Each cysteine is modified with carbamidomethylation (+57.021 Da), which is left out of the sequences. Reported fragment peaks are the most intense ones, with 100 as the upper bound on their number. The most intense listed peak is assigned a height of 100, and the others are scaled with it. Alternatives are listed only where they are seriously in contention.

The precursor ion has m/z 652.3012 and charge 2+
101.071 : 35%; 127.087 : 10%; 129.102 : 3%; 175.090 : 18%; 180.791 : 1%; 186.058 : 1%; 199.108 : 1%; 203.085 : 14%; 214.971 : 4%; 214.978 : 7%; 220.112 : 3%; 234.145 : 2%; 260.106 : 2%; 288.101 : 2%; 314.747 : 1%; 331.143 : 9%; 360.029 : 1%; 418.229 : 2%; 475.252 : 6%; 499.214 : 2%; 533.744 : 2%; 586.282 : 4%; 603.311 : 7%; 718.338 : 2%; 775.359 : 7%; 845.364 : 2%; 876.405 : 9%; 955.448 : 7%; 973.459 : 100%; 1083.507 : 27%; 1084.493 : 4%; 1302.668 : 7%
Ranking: {"ACVEHHTFFR": "long shot, 25%"}
Precursor neutral mass: 1302.588 Da
Peak identities:
b3	331.143
y7-H2O	955.448
y7	973.459

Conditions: Sample origin: Homo sapiens. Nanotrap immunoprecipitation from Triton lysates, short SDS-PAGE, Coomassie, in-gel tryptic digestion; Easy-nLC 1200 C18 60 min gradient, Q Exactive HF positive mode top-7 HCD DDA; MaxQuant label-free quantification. Sample conditions: strain: HEK293; material: cell lysate pull-down (bound fraction); extract: nanotrap immunoprecipitation. The digestion used trypsin. The instrument was Q Exactive HF. The software merged each recognised isotope cluster into one peak at charge 1.